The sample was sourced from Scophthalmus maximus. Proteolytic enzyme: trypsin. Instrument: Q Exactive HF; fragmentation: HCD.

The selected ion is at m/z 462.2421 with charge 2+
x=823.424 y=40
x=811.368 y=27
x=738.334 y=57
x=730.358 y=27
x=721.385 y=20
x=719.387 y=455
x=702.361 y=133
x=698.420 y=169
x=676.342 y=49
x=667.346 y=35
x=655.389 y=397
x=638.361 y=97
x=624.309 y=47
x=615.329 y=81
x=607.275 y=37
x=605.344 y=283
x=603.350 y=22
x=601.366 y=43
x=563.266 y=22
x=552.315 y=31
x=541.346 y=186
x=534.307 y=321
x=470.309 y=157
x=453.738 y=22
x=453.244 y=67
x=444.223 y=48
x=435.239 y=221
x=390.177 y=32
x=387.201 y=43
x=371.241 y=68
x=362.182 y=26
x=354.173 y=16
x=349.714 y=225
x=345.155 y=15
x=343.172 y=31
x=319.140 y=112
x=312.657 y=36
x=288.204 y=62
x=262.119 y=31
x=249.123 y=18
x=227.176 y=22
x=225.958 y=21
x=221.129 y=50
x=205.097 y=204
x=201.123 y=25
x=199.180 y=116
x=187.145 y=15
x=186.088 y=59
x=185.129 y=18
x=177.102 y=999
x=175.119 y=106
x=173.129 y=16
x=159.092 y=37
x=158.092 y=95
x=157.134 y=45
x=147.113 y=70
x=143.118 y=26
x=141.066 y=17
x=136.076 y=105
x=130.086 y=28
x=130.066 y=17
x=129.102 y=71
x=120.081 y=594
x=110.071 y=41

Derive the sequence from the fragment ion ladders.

The precursor, m/z 462.2421 with charge state 2+, has neutral mass 922.470 Da.

y series, read from the C-terminus, starting from water plus a proton (19.018):
y1 175.119: +156.101 = R
y2 288.204: +113.085 = L/I
y3 435.239: +147.035 = M(+15.99)
y4 534.307: +99.068 = V
y5 605.344: +71.037 = A
y6 719.387: +114.043 = N
From: last y ion; to: whole peptide (MH+); difference: 204.09 = a mass that would fit F + G

From the N-terminus, the b series, with one proton (1.007) as its origin:
b2 205.097: +204.090 = a mass that would fit F + G
b3 319.140: +114.043 = N
b4 390.177: +71.037 = A

Result: <gap 204.090>NAVM(ox)LR, incomplete where a mass is shown. L is written for L/I.

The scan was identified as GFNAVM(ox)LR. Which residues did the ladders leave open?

204.090 = GF (calculated 204.090)
Whole peptide: calculated 922.469 Da, measured 922.470.

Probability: 99%
Peak labels:
m/z 120.081: F immonium
m/z 158.092: y1-NH3
m/z 175.119: y1
m/z 177.102: a2
m/z 186.088: NA internal
m/z 205.097: b2
m/z 262.119: FN internal
m/z 288.204: y2
m/z 319.140: b3
m/z 362.182: a4
m/z 371.241: y3-CH4SO
m/z 390.177: b4
m/z 435.239: y3
m/z 470.309: y4-CH4SO
m/z 534.307: y4
m/z 541.346: y5-CH4SO
m/z 605.344: y5
m/z 655.389: y6-CH4SO
m/z 702.361: y6-NH3
m/z 719.387: y6